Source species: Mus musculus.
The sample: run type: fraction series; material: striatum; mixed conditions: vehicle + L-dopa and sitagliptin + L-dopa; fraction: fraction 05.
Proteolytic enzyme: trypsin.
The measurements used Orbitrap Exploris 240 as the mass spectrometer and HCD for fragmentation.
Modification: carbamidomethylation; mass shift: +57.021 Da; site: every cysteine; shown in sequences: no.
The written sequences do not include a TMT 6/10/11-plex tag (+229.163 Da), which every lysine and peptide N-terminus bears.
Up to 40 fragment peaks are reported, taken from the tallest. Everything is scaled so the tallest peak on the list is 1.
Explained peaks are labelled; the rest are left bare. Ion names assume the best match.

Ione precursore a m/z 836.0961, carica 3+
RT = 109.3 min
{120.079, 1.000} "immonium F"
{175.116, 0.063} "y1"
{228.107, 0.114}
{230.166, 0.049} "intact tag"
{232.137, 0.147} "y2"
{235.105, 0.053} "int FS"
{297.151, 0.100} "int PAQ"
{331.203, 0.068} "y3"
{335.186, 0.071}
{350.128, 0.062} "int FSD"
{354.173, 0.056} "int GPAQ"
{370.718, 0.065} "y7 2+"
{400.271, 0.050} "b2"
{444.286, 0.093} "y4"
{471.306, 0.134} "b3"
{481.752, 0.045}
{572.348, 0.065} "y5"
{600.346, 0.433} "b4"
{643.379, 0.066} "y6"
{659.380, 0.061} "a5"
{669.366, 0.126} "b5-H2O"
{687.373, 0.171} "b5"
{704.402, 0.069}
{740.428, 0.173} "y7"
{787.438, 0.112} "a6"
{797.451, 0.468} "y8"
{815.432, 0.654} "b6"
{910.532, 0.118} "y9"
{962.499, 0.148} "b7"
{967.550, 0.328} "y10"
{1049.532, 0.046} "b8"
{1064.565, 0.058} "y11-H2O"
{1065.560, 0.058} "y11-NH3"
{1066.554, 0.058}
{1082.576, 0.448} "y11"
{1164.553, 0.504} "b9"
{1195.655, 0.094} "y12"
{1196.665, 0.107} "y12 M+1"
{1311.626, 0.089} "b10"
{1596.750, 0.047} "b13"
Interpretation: LGAESQFSDFLDGLGPAQIVGR
Probability: 0.99
Other candidates: none
Modified residues: only the fixed ones | Theoretical neutral mass: 2505.3066 Da | Precursor error: -16.0 ppm | Matched intensity: 95% | Bonds covered: 20 of 21 | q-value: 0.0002 | Protein match: Regulating synaptic membrane exocytosis protein 3 (Rims3, Q80U57) | Protein's organism: Mus musculus